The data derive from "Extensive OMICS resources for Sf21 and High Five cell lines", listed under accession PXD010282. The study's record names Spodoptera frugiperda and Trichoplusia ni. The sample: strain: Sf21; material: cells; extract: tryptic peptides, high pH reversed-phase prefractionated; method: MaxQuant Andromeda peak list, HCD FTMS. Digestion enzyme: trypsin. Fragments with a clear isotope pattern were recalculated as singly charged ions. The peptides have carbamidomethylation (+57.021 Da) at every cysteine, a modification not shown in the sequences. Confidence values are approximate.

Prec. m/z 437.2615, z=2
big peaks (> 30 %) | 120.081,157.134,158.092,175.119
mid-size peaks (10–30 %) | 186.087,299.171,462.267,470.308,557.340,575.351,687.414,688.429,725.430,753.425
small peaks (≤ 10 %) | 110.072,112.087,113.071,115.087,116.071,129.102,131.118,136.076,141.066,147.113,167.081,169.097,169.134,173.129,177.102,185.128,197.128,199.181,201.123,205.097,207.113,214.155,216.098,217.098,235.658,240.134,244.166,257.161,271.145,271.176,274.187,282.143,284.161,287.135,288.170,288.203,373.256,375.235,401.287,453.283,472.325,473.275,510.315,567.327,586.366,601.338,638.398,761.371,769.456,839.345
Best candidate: NALLSSIR
Match probability: 35%
Also possible: NALLSSLR 30%; NAIISSLR 30%
The I/L forms fit the peaks equally well.
Observed mass: 872.508 Da
Peak identities under the best match: Imm-R-NH3 112.087, a2 158.092, y1 175.119, b2 186.087, a3 271.176, b3-NH3 282.143, y2 288.203, b3 299.171, y3 375.235, y4 462.267, y5-H2O 557.340, y5 575.351, y6 688.429